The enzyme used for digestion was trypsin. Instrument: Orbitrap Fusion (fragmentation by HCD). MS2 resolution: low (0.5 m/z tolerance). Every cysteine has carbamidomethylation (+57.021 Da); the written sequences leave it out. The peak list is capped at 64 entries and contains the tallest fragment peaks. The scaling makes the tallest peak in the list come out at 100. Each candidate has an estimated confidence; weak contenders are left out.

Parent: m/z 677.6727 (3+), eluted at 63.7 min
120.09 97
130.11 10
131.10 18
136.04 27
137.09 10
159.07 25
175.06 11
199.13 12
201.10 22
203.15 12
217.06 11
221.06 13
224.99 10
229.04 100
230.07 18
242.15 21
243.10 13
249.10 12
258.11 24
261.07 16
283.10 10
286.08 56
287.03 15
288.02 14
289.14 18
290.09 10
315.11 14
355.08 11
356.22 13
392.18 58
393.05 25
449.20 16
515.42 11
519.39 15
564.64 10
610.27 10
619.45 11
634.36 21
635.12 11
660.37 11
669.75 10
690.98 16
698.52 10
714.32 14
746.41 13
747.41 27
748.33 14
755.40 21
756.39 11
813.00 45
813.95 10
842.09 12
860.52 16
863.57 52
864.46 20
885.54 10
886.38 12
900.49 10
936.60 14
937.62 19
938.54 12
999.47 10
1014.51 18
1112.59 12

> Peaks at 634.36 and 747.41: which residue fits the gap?
Peak-to-peak difference 113.05; matches leucine or isoleucine (L/I), residue mass 113.08.

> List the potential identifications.
ASFTDEEDEFILDVVR[Label:13C(6)15N(4)]K[Label:13C(6)15N(2)] (prob. 99%)

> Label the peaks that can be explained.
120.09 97 Imm-F
130.11 10 ?
131.10 18 a2+
136.04 27 ?
137.09 10 ?
159.07 25 b2+
175.06 11 ?
199.13 12 ?
201.10 22 ?
203.15 12 ?
217.06 11 ?
221.06 13 ?
224.99 10 ?
229.04 100 ?
230.07 18 ?
242.15 21 ?
243.10 13 ?
249.10 12 ?
258.11 24 ?
261.07 16 ?
283.10 10 ?
286.08 56 ?
287.03 15 ?
288.02 14 ?
289.14 18 ?
290.09 10 ?
315.11 14 ?
355.08 11 ?
356.22 13 ?
392.18 58 ?
393.05 25 ?
449.20 16 ?
515.42 11 ?
519.39 15 y4+
564.64 10 ?
610.27 10 ?
619.45 11 ?
634.36 21 y5+
635.12 11 ?
660.37 11 ?
669.75 10 ?
690.98 16 y11++
698.52 10 ?
714.32 14 ?
746.41 13 ?
747.41 27 y6+
748.33 14 y6+ M+1
755.40 21 y12++
756.39 11 ?
813.00 45 y13++
813.95 10 ?
842.09 12 ?
860.52 16 y7+
863.57 52 y14++
864.46 20 ?
885.54 10 ?
886.38 12 ?
900.49 10 ?
936.60 14 ?
937.62 19 ?
938.54 12 ?
999.47 10 ?
1014.51 18 ?
1112.59 12 ?

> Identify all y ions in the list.
y4, y5, y6, y7, y11, y12, y13 and y14.